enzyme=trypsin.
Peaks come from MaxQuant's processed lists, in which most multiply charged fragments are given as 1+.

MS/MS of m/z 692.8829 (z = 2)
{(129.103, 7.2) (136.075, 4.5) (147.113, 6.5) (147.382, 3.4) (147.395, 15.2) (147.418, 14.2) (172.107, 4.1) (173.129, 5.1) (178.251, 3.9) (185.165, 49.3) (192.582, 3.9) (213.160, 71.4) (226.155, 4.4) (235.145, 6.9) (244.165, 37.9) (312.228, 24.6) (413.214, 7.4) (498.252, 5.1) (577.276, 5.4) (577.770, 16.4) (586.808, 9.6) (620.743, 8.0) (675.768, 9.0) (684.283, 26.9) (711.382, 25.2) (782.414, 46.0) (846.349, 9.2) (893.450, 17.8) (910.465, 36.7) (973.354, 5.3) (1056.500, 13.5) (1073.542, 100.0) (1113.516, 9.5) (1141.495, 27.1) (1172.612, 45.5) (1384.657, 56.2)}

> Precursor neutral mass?
1383.751 Da, which is the difference m/z − 1.00728 multiplied by 2.

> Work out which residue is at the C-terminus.
Lysine (K).

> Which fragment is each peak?
y1: 147.113
y2: 244.165
y7: 711.382
y8: 782.414
y9: 910.465
y10: 1073.542
y11: 1172.612
y11^2+: 586.808
b2: 213.160
b3: 312.228
y1-H2O: 129.103
y2-H2O: 226.155
y9-NH3: 893.450
y10-NH3: 1056.500
a2: 185.165
immonium Y: 136.075

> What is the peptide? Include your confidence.
- VIVYQAATHSAPK (0.99)

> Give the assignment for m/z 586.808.
Peak m/z 586.808 -> y11^2+: the last 11 residues (VYQAATHSAPK), charge 2+.

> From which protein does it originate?
Uncharacterized protein LOC113492339 isoform X1 (LOC113492339, A0A7E5VBF2, Trichoplusia ni), residues 1043 to 1055.